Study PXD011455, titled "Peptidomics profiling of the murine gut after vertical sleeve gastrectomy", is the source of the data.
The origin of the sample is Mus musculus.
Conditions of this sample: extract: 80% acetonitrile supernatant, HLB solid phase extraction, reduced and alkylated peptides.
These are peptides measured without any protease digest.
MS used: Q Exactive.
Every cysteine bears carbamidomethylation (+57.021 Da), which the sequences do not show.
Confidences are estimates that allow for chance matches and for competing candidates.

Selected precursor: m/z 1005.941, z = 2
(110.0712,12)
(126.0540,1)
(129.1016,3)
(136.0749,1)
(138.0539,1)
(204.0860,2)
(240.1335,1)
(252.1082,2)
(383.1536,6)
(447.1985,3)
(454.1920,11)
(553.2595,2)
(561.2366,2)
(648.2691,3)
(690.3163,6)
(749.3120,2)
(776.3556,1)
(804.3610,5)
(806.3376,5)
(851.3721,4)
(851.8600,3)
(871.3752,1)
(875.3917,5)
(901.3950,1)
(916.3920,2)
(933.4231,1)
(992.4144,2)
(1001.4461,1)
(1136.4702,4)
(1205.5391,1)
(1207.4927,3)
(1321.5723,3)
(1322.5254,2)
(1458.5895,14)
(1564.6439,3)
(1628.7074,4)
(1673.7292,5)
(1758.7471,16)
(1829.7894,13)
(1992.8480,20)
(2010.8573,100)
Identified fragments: 447.1985 (y4), 561.2366 (y6), 648.2691 (y7), 749.3120 (y8), 806.3376 (y9), 992.4144 (y10), 1136.4702 (y12), 1207.4927 (y13), 1321.5723 (y14), 1458.5895 (y15), 1628.7074 (y17), 383.1536 (b4), 454.1920 (b5), 553.2595 (b6), 690.3163 (b7), 804.3610 (b8), 875.3917 (b9), 1205.5391 (b12), 1564.6439 (b17), 851.3721 (b18(2+)), 1758.7471 (b19), 1829.7894 (b20), 1001.4461 (b11-H2O), 871.3752 (b19-NH3(2+)), 240.1335 (a3), 2010.8573 (precursor), 252.1082 (int. HN), 110.0712 (imm H), 136.0749 (imm Y)
Peptide call: [Gln->pyro-Glu]-QGVDAVHNAGSWGTSGGHGAY (near certain)
Theoretical neutral mass: 2009.8616 Da
Share of listed intensity explained: 85%
Backbone bonds with an ion: 15 of 20
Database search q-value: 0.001